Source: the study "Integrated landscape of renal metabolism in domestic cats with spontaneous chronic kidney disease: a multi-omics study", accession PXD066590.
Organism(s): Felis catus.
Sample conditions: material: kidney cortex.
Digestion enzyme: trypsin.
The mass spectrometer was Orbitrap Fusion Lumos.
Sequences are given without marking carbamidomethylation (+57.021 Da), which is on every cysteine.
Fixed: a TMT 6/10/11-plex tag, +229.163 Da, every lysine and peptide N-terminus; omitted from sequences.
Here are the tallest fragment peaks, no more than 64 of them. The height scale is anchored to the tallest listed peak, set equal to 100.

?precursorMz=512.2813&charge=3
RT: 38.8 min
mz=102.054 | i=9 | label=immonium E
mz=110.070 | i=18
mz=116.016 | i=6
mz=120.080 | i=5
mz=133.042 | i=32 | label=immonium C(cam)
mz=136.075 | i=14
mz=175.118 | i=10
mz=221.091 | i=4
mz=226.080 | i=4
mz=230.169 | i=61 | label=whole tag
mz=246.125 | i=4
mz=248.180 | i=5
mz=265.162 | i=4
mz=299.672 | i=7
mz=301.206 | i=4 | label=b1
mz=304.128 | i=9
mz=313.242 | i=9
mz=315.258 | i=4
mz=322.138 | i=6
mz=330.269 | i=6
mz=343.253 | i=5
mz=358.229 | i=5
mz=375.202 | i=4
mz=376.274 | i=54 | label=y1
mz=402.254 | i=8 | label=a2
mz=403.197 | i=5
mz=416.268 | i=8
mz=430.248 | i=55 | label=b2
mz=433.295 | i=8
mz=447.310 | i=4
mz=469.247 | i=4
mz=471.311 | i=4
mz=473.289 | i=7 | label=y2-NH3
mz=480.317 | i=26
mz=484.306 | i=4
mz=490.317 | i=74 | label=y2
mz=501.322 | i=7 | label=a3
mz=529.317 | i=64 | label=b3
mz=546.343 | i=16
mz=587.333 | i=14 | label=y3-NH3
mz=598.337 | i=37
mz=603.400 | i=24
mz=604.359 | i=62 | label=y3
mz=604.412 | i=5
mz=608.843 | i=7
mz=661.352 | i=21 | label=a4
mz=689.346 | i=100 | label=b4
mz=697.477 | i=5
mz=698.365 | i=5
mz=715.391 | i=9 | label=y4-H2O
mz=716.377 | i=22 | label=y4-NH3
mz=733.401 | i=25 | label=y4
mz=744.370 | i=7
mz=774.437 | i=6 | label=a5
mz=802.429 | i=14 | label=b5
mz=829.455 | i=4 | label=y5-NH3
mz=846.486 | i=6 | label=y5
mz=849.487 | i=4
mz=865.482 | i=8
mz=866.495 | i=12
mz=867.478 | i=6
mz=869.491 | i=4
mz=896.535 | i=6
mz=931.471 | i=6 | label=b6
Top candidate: AEVCIENNK (confidence 0.99)
Mods: only the fixed ones | Formula: C59[13C]8H113N15[15N]2O21S | Precursor mass error: -0.4 ppm | Matched intensity: 66% | Bonds covered: 8 of 8 | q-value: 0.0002 | Protein match: Calponin-homology (CH) domain-containing protein (FLNB, A0ABI7YC43) | Location: 1178-1186 | Taxon: Felis catus | Neutral mass: 1533.822 Da